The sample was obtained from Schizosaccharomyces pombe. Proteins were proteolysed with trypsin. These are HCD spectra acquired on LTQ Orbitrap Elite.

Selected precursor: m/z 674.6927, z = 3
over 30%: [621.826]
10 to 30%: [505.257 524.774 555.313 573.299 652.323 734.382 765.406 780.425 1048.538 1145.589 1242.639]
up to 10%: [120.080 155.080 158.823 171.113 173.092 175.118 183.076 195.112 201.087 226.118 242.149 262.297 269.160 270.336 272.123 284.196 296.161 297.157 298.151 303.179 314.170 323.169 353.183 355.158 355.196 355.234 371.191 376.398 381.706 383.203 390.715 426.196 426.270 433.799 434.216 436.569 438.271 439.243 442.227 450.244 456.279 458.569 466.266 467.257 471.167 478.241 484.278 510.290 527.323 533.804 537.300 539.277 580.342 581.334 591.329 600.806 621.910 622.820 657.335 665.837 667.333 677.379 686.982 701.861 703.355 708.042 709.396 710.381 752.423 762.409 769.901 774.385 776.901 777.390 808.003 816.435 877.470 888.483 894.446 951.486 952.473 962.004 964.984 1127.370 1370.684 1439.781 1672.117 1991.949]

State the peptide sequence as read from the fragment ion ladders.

The precursor, m/z 674.6927 with charge state 3+, has neutral mass 2021.056 Da.

y ions, from the C-terminus, starting at water plus a proton (19.018):
y1 175.118: +156.100 = R
y2 303.179: +128.061 = Q
y3 434.216: +131.037 = M
y4 505.257: +71.041 = A
y5 652.323: +147.066 = F
y6 765.406: +113.083 = L/I
y7 951.486: +186.080 = W
y8 1048.538: +97.052 = P
y9 1145.589: +97.051 = P
y10 1242.639: +97.050 = P
y 1370.684: +128.045 = maybe Q, or A + G; order not shown
From the final y ion to the full peptide (MH+): 651.38 = an open gap

b series, N-terminal residue first, counted from a proton (1.007):
b2 201.087: +200.080 = maybe A + E; order not shown
b3 314.170: +113.083 = L/I
b4 371.191: +57.021 = G
b5 484.278: +113.087 = L/I
b6 555.313: +71.035 = A
b8 709.396: +154.083 = maybe G + P; order not shown
b9 780.425: +71.029 = A
b10 877.470: +97.045 = P

The complement of y 1370.684 lies 97.07 from b 555.313: P
The complement of y 1370.684 lies 57.01 from b 709.396: G

The steps fix <200.080>LGLAPGAPPPWLFAMQR, where a mass stands for residues that they leave open. Each L may be isoleucine.

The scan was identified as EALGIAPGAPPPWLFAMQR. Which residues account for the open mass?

200.080: EA, 200.080 by calculation
Total: 2021.056 Da calculated, 2021.056 Da from the precursor.

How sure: 0.99
Peak labels: 175.118 (y1 +R), 303.179 (y2 +Q), 434.216 (y3 +M), 505.257 (y4 +A), 652.323 (y5 +F), 765.406 (y6 +L), 383.203 (y6^2), 951.486 (y7 +W), 1048.538 (y8 +P), 524.774 (y8^2), 1145.589 (y9 +P), 573.299 (y9^2), 1242.639 (y10 +P), 621.826 (y10^2), 657.335 (y11^2 +A), 1370.684 (y12 +G), 734.382 (y13^2 +P), 769.901 (y14^2 +A), 201.087 (b2 +EA), 314.170 (b3 +L), 371.191 (b4 +G), 484.278 (b5 +I), 555.313 (b6 +A), 709.396 (b8 +PG), 780.425 (b9 +A), 877.470 (b10 +P), 183.076 (b2-H2O), 296.161 (b3-H2O), 353.183 (b4-H2O), 466.266 (b5-H2O), 537.300 (b6-H2O), 762.409 (b9-H2O), 173.092 (a2), 456.279 (a5), 155.080 (int. PG), 171.113 (int. LG), 195.112 (int. PP), 226.118 (int. APG), 242.149 (int. ALG), 284.196 (int. LGI), 297.157 (int. APGA), 323.169 (int. PGAP), 355.234 (int. ALGI), 478.241 (int. PPPW), 591.329 (int. PPPWL), 120.080 (immonium F)